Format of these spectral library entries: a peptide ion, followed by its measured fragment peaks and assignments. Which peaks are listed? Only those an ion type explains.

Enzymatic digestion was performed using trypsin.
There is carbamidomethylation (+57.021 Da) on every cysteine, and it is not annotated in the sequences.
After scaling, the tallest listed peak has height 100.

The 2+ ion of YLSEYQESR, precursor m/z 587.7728
84.045 6 E-H2O immonium
86.097 19 L/I immonium
136.076 100 Y immonium
173.129 3 int(LS-CO)
175.120 6 y1
189.087 3 int(SE-CO)
201.123 2 int(LS)
217.081 3 int(SE)
249.160 81 a2
262.151 6 y2
277.155 17 b2
364.186 2 b3
391.192 2 y3
519.252 11 y4
682.312 15 y5
811.355 9 y6
880.372 2 y7-H2O
898.391 72 y7
1011.465 2 y8
ID confidence: 99%

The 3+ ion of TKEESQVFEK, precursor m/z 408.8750
101.071 11 Q immonium
102.055 28 E immonium
120.081 36 F immonium
129.102 100 y1-H2O
130.086 55 y1-NH3
147.113 62 y1
212.139 5 b2-H2O
230.149 15 b2
258.145 26 y2-H2O
276.154 17 y2
341.182 4 b3-H2O
359.193 6 b3
423.227 37 y3
488.235 3 b4
522.292 23 y4
557.254 3 b5-H2O
633.320 17 y5-NH3
703.321 3 b6
ID confidence: 99%